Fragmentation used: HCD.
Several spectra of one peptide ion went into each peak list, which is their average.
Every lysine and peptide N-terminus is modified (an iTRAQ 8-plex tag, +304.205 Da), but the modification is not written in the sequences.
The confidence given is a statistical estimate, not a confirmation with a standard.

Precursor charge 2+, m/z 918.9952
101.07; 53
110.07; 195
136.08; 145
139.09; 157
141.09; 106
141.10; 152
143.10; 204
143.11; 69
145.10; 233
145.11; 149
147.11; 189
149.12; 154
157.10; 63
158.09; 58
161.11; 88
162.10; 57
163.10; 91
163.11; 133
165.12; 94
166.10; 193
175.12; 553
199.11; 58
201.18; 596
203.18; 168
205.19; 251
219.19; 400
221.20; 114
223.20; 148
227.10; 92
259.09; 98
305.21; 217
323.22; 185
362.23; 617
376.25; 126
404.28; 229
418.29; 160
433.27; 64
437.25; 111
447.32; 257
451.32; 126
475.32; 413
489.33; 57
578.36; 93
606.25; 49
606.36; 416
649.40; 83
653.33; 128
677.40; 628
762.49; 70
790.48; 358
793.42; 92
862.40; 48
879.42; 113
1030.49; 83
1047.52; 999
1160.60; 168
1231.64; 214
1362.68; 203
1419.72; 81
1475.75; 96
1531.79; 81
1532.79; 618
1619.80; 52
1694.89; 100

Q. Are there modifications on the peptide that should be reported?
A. Modifications to report: none.

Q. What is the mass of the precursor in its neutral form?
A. It comes to 1835.976 Da, via (m/z − 1.00728) × 2.

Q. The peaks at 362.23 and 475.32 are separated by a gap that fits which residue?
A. The spacing comes out at 113.09. That corresponds to leucine or isoleucine (L/I), residue mass 113.08.

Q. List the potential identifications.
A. GLMAIPAPESEYVR (confident, 99%)

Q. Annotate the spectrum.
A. 136.08 imm. Y; 158.09 y1-NH3; 175.12 y1; 199.11 internal PE-CO; 227.10 internal PE; 305.21 intact tag; 362.23 b1; 437.25 y3; 447.32 a2; 475.32 b2; 578.36 a3; 606.25 internal PESEY; 606.36 b3; 649.40 a4; 653.33 y5; 677.40 b4; 762.49 a5; 790.48 b5; 862.40 y7-NH3; 879.42 y7; 1030.49 y9-NH3; 1047.52 y9; 1160.60 y10; 1231.64 y11; 1362.68 y12; 1475.75 y13

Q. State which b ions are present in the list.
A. b1, b2, b3, b4 and b5.

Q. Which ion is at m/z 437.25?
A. mz=437.25; ion=y3; description=the last 3 residues (YVR), charge 1+